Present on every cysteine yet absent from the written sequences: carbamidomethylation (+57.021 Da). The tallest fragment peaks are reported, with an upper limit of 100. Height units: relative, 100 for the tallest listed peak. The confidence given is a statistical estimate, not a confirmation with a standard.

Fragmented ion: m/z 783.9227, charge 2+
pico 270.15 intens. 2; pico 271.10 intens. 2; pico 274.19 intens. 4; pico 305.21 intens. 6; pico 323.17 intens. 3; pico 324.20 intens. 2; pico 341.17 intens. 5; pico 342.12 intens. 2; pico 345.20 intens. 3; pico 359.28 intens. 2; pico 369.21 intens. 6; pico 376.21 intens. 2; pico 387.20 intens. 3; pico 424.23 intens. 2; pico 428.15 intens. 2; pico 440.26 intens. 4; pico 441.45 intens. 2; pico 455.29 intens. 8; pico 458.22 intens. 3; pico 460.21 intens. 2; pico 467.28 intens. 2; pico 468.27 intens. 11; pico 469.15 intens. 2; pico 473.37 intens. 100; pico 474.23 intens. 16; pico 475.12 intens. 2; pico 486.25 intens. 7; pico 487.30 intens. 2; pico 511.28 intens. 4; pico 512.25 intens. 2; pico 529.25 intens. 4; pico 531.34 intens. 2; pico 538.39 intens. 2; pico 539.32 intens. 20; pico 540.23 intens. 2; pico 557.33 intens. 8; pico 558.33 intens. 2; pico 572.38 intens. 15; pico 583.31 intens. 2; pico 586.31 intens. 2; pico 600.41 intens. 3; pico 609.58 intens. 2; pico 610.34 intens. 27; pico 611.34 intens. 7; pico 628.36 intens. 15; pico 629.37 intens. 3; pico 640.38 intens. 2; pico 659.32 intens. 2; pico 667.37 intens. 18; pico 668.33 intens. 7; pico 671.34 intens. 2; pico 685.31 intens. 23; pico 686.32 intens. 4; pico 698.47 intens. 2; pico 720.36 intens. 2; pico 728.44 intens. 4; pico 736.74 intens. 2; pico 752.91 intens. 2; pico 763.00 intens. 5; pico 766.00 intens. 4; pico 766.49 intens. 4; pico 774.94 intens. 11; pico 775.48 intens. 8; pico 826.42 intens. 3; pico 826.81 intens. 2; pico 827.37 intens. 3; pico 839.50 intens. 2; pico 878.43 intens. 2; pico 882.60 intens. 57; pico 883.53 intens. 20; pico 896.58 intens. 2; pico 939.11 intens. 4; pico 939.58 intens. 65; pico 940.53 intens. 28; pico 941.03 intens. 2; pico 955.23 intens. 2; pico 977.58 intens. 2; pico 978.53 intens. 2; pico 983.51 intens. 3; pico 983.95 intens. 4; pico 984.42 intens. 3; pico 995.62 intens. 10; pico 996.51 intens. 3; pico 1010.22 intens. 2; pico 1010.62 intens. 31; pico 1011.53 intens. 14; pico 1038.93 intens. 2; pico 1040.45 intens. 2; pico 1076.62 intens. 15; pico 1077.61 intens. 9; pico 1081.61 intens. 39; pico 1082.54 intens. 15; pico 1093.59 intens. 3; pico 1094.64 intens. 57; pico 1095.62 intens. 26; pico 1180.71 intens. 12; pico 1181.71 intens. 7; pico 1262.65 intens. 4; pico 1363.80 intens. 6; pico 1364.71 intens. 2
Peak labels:
mz,ion
305.21,y3
369.21,b4-H2O
387.20,b4
455.29,y5-H2O
458.22,a5
468.27,b5-H2O
469.15,b5-H2O 13C
473.37,y5
474.23,y5 13C
486.25,b5
487.30,b5 13C
529.25,a6
539.32,b6-H2O
540.23,b6-H2O 13C
557.33,b6
558.33,b6 13C
572.38,y6
600.41,a7
610.34,b7-H2O
628.36,b7
629.37,b7 13C
640.38,y15++
667.37,b8-H2O
685.31,b8
686.32,b8 13C
728.44,y8
774.94,precursor-H2O++
839.50,b10
882.60,y10
883.53,y10 13C
939.58,y11
940.53,y11 13C
977.58,b12-H2O
995.62,b12
996.51,b12 13C
1010.62,y12
1011.53,y12 13C
1076.62,b13-H2O
1077.61,b13-H2O 13C
1081.61,y13
1082.54,y13 13C
1094.64,b13
1095.62,b13 13C
1180.71,y14
1181.71,y14 13C
1262.65,b15
Rank 1: EGTVVAAGPGGVVPATGK [confident]
Modifications: none
Formula: C68H115N19O23
Calculated monoisotopic mass: 1565.8413 Da
Precursor error: -6.7 ppm
Explained intensity: 84%
Cleavages seen: 10 of 17
Taxon: Prymnesium parvum
Neutral mass: 1565.831 Da

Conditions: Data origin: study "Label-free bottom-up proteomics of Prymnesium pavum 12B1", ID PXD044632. Source species: Prymnesium parvum. Sample details: strain: 12B1; material: lyophilized cell pellet; extract: tryptic peptides (urea/SDS lysate). Proteolytic enzyme: trypsin. The measurements used Orbitrap Fusion as the mass spectrometer and CID for fragmentation. Fragment tolerance: 0.5 m/z.